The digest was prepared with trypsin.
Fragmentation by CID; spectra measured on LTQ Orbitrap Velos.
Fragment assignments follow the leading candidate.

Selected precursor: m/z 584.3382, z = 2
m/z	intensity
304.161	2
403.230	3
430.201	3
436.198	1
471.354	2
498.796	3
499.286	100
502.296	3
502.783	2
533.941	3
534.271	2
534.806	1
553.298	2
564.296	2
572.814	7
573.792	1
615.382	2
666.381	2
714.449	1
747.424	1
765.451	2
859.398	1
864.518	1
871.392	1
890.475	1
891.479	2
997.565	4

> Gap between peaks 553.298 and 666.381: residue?
The peaks are 113.083 apart, matching leucine or isoleucine (L/I) with residue mass 113.084.

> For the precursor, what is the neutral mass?
A neutral mass of 1166.662 Da follows from (m/z − 1.00728) × 2.

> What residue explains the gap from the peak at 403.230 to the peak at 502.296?
A gap of 99.066 fits valine (V), residue mass 99.068.

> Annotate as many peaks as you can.
y2 +ER (304.161) | y3 +V (403.230) | y4 +V (502.296) | y5 +L (615.382) | y6 +V (714.449) | y9 +PGQ(+0.98) (997.565) | y9^2+ (499.286) | y10^2+ +A (534.806) | b6 (553.298) | b7 +L (666.381) | b8 +V (765.451) | b9 +V (864.518)

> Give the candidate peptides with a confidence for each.
VAPGQ(+0.98)VLVVER
How sure: good
Could also be: none in contention

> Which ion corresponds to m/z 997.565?
Assignment for m/z 997.565: y9, i.e. the last 9 residues (PGQVLVVER), charge 1+.

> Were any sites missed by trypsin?
Count: 0.

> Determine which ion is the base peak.
Peak at m/z 499.286, assigned y9^2+: the last 9 residues (PGQVLVVER), charge 2+.

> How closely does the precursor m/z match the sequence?
By calculation the m/z is 584.3402, which means an error of -3.5 ppm.